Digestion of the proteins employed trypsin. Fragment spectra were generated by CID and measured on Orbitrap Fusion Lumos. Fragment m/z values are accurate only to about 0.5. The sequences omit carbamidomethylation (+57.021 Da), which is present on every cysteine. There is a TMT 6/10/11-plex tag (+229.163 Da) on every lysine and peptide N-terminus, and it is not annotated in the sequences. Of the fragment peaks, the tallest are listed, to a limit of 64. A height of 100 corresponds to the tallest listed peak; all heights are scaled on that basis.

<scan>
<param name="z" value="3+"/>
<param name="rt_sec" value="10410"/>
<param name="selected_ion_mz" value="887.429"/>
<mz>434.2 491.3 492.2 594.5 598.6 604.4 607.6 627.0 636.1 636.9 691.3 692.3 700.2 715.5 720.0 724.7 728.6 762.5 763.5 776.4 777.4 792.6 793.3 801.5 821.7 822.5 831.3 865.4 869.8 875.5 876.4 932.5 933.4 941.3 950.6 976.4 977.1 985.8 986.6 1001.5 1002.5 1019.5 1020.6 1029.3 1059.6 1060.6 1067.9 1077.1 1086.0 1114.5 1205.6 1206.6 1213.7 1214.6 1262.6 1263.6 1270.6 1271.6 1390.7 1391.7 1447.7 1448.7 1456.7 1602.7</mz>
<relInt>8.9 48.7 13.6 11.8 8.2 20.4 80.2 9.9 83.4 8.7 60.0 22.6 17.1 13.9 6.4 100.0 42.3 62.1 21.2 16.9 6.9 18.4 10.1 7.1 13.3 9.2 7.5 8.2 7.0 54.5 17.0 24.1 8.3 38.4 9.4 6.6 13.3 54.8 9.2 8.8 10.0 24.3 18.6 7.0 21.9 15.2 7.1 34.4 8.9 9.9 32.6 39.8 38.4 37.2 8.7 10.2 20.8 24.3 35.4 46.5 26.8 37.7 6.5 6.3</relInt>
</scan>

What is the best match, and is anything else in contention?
{"WCAEVGSWGQGPGPSIASLGSDGR": "99%"}

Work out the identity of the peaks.
434.2 [y4], 491.3 [y5 +G], 604.4 [y6 +L], 691.3 [y7 +S], 762.5 [y8 +A], 875.5 [y9 +I], 1059.6 [y11 +PS], 1213.7 [y13 +PG], 607.6 [y13^2+], 1270.6 [y14 +G], 636.1 [y14^2+], 700.2 [y15^2+ +Q], 728.6 [y16^2+ +G], 821.7 [y17^2+ +W], 865.4 [y18^2+ +S], 776.4 [b4], 932.5 [b6 +VG], 1019.5 [b7 +S], 1205.6 [b8 +W], 1262.6 [b9 +G], 1390.7 [b10 +Q], 1447.7 [b11 +G], 801.5 [b13^2+ +PG], 985.8 [b17^2+], 1029.3 [b18^2+ +S], 1086.0 [b19^2+ +L], 627.0 [y14-H2O^2+], 1001.5 [b7-H2O], 792.6 [b13-H2O^2+], 976.4 [b17-H2O^2+], 492.2 [y5 M+1], 692.3 [y7 M+1], 763.5 [y8 M+1], 777.4 [b4 M+1], 876.4 [y9 M+1], 933.4 [b6 M+1], 1020.6 [b7 M+1], 1060.6 [y11 M+1]